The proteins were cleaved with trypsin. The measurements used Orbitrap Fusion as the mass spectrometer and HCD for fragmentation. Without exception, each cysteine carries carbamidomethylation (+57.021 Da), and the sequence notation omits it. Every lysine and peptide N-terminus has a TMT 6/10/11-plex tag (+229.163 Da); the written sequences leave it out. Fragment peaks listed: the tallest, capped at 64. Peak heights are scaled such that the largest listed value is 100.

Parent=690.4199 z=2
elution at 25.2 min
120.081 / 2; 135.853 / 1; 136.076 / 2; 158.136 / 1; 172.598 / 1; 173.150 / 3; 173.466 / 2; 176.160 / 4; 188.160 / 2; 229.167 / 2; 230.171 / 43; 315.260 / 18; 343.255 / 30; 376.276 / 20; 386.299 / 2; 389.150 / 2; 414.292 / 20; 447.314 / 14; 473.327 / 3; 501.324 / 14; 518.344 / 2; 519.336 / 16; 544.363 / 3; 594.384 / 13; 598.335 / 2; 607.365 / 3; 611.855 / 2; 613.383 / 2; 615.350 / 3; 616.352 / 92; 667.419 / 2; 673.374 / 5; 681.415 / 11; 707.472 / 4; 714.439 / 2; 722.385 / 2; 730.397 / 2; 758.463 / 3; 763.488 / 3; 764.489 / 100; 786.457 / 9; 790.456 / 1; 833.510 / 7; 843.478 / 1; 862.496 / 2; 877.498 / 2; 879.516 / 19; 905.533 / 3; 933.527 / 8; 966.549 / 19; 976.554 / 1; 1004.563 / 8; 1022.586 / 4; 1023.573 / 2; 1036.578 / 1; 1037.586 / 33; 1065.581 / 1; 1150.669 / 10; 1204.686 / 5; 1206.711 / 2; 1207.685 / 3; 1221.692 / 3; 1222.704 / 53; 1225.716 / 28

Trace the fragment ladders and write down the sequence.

Precursor neutral mass is 1378.825 Da (m/z 690.4199, charge state 2+).

y series, reading in from the C-terminus, initial value water plus a proton (19.018):
y1 376.276: +357.258 = K(+229.16)
y2 447.314: +71.038 = A
y3 594.384: +147.070 = F
y4 707.472: +113.088 = L/I
y5 764.489: +57.017 = G
y6 879.516: +115.027 = D
y7 966.549: +87.033 = S
y8 1037.586: +71.037 = A
Last y ion to MH+: 342.25 = L/I with the terminal +229.16

Reading the b ions from the N-terminus, with a proton (1.007) as the start:
b1 343.255: +342.248 = L/I with the terminal +229.16
b2 414.292: +71.037 = A
b3 501.324: +87.032 = S
b4 616.352: +115.028 = D
b5 673.374: +57.022 = G
b6 786.457: +113.083 = L/I
b7 933.527: +147.070 = F
b8 1004.563: +71.036 = A
The gap from the last b ion to the whole peptide (MH+, less water) is 357.26, which corresponds to K(+229.16)

Answer: the peptide is IASDGLFAK, with calculated mass 1378.823 Da. Caveat: nothing in these steps tells L from I.

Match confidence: 99%
Peak labels: immonium F 120.081, whole tag 230.171, a1 315.260, b1 343.255, y1 376.276, a2 386.299, b2 414.292, y2 447.314, a3 473.327, b3 501.324, y3 594.384, b4-18 598.335, b4 616.352, b5 673.374, p-18^2 681.415, y4 707.472, a6 758.463, y5 764.489, b6 786.457, y6-17 862.496, y6 879.516, a7 905.533, b7 933.527, y7 966.549, b8 1004.563, y8 1037.586